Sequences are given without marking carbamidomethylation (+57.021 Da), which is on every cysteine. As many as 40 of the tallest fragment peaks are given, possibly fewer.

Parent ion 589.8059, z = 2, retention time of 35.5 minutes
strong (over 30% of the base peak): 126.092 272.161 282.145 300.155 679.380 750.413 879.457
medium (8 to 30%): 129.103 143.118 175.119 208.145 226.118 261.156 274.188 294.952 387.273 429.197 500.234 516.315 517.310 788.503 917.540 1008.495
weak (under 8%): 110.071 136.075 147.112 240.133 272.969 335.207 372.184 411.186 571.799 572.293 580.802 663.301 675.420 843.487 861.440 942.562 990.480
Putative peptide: (+42.01)-KEEAYELVR
P(correct): 95%
Formula: C52H83N13O18; Mass error: -0.6 ppm; Intensity explained: 70%; Protein: N-alpha-acetyltransferase 15, NatA auxiliary subunit (NAA15, Q9BXJ9); Species: Homo sapiens; Precursor neutral mass: 1177.597 Da; Order not fixed by the main ion series: none
Peak annotations: 175.119 [y1 +R], 274.188 [y2 +V], 387.273 [y3 +L], 516.315 [y4 +E], 679.380 [y5 +Y], 750.413 [y6 +A], 879.457 [y7 +E], 1008.495 [y8 +E], 300.155 [b2 +(+42.01)-KE], 429.197 [b3 +E], 500.234 [b4 +A], 663.301 [b5 +Y], 861.440 [y7-H2O], 990.480 [y8-H2O], 282.145 [b2-H2O], 411.186 [b3-H2O], 143.118 [a1], 272.161 [a2], 580.802 [p-H2O++], 136.075 [immonium Y]

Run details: Sample organism: Homo sapiens. Digestion was done with trypsin. The data were collected using HCD fragmentation.